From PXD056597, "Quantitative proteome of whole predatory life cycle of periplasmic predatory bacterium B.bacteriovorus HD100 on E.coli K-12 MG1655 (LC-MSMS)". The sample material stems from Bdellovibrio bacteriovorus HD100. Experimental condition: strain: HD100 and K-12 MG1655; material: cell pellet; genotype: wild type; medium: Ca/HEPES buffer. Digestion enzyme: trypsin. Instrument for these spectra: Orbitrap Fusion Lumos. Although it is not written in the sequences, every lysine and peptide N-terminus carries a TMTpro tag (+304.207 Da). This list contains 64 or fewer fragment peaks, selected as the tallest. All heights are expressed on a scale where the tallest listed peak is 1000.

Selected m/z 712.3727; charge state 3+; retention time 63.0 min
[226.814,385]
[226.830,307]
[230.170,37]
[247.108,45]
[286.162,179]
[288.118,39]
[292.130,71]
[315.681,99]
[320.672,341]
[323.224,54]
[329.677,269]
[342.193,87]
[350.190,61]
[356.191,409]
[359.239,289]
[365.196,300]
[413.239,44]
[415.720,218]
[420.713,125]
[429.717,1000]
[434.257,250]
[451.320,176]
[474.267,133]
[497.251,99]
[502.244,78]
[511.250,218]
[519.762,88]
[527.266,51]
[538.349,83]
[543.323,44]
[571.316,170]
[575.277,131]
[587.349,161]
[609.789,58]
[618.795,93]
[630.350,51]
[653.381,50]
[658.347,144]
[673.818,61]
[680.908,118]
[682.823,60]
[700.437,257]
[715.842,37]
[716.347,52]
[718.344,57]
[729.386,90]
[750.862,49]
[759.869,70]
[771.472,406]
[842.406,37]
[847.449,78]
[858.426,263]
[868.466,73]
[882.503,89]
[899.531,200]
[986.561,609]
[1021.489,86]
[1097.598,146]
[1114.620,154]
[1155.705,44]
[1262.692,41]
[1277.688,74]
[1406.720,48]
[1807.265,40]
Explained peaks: 359.239: y3 +LAR; 474.267: y4 +D; 587.349: y5 +I; 700.437: y6 +L; 771.472: y7 +A; 899.531: y8 +Q; 986.561: y9 +S; 1114.620: y10 +Q; 1277.688: y11 +Y; 1406.720: y12 +E; 434.257: b1 +E; 571.316: b2 +H; 286.162: b2^2; 658.347: b3 +S; 329.677: b3^2; 729.386: b4 +A; 365.196: b4^2; 858.426: b5 +E; 429.717: b5^2; 1021.489: b6 +Y; 511.250: b6^2; 575.277: b7^2 +Q; 618.795: b8^2 +S; 682.823: b9^2 +Q; 718.344: b10^2 +A; 882.503: y8-NH3; 1097.598: y10-NH3; 320.672: b3-H2O^2; 356.191: b4-H2O^2; 420.713: b5-H2O^2; 502.244: b6-H2O^2; 609.789: b8-H2O^2; 673.818: b9-H2O^2; 543.323: a2; 630.350: a3; 288.118: int(SAE); 292.130: int(YQ); 413.239: int(ALID)
First choice: EHSAEYQSQALIDLAR - 99%
Error: -0.8 ppm
Matched intensity: 74%
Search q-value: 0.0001
Source protein: 2-methylcitrate dehydratase (Bd2500, Q6MKA6)
Residues: 285-300
Species: Bdellovibrio bacteriovorus